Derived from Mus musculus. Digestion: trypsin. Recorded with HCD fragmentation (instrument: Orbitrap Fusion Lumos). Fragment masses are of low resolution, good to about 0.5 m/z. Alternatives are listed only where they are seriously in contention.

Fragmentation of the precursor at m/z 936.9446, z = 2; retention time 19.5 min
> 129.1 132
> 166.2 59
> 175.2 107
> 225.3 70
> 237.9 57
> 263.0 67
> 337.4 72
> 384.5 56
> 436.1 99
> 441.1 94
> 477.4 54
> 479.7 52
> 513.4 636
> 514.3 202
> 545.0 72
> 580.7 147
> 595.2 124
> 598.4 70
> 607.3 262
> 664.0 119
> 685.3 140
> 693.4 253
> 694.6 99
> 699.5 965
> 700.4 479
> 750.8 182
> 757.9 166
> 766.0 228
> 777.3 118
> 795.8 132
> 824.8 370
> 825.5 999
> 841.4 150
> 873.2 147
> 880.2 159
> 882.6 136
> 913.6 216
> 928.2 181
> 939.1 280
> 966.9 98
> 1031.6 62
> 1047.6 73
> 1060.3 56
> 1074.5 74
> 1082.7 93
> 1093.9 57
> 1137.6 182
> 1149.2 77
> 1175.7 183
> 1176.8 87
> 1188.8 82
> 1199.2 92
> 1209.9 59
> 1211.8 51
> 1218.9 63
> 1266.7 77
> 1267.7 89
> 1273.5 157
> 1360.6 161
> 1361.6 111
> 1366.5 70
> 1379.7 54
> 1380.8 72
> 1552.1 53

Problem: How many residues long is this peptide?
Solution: Residue count: 19.

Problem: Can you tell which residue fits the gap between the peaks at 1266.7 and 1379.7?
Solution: The observed gap, 113.0, agrees with the residue mass of leucine or isoleucine (L/I), 113.1.

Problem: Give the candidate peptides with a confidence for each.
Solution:
#1 SHPGDLGPPSKDGDPSGPR | 99%

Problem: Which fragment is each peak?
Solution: y1 at 175.2 | b2 at 225.3 | y5 at 513.4 | y5 isotope at 514.3 | b6 at 607.3 | y7 at 685.3 | y17²⁺ at 824.8 | precursor-H2O²⁺ at 928.2 | y13 at 1266.7 | b14 at 1360.6 | b14 isotope at 1361.6 | y14 at 1379.7

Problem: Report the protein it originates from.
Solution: Microtubule-associated serine/threonine-protein kinase 1 (Mast1, Q9R1L5), residues 861 to 879.

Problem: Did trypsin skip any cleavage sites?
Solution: Yes: after K11 (1 in all).